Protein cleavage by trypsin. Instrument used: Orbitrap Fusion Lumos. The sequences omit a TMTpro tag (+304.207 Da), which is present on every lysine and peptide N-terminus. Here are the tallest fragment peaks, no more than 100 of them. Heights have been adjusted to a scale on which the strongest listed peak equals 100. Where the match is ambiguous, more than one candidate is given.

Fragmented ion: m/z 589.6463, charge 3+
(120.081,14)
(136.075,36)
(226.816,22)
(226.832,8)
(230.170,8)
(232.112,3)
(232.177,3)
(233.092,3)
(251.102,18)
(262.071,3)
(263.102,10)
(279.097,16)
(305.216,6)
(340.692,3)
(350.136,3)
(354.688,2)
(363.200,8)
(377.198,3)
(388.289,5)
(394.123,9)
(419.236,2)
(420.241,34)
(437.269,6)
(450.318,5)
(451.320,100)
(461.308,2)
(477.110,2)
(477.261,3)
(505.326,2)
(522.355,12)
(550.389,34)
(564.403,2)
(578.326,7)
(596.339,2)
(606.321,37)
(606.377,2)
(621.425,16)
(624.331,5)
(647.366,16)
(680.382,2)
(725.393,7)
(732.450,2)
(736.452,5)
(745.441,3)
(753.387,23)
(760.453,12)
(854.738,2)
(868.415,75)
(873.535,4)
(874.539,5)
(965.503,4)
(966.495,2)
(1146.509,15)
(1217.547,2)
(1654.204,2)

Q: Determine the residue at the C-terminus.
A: Lysine, i.e. K.

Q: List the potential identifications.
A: DWFDYDAVK [very strong]

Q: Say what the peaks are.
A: y1 451.32, b4 868.42, b2 606.32, imm Y 136.08, y2 550.39, b1 420.24, b3 753.39, int DY-CO 251.10, int DY 279.10, y3 621.43, b6 1146.51, imm F 120.08, int FD 263.10, int DYD 394.12, a3 725.39, a2 578.33, whole tag 305.22, y4 736.45, int YDA 350.14, b7 1217.55